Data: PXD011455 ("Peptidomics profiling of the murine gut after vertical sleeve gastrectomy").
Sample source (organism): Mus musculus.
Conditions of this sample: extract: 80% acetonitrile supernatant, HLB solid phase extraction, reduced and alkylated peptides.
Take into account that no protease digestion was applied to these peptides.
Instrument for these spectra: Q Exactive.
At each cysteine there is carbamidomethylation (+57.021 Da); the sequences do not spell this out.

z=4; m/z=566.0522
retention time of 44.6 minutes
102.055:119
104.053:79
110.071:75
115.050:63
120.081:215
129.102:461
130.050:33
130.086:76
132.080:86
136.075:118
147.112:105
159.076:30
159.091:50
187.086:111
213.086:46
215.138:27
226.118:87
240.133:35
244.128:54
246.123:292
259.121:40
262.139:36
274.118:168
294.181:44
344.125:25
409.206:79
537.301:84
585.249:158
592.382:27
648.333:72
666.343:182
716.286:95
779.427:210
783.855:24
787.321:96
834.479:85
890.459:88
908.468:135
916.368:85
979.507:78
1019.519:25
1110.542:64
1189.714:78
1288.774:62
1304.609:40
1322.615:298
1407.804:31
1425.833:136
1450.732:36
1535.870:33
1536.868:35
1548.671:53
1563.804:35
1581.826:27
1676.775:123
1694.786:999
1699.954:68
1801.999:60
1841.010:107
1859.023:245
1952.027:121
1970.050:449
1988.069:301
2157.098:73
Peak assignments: {"y1 +K": 147.112, "y2 +F": 294.181, "y5 +GKI": 592.382, "y7 +NQ": 834.479, "y11": 1189.714, "y12 +V": 1288.774, "y13 +H": 1425.833, "y16 +TFQ": 1801.999, "y17 +G": 1859.023, "y18 +E": 1988.069, "b2 +SW": 274.118, "y1-H2O": 129.102, "y1-NH3": 130.086, "y14-NH3": 1536.868, "y17-H2O": 1841.010, "y18-H2O": 1970.050, "y19-NH3": 2157.098, "a2": 246.123, "immonium E": 102.055, "immonium H": 110.071, "immonium F": 120.081, "immonium W": 159.091}
What it could be: {"SWEGTFQHVGKAVNQGKIFK": 0.99}
Modified residues: none | Chemical formula: C104H157N29O28 | Calculated mass: 2260.1753 Da | Error: +1.9 ppm | Share of listed intensity explained: 44% | Bonds covered: 10 of 19 | From protein: Elongation factor 1-gamma (Eef1g, Q9D8N0) | Residues: 418-437 | Taxon: Mus musculus | Measured neutral mass: 2260.180 Da | Residues the ladder does not order: S1-W2, T5-Q7, G10-V13, N14-Q15, G16-I18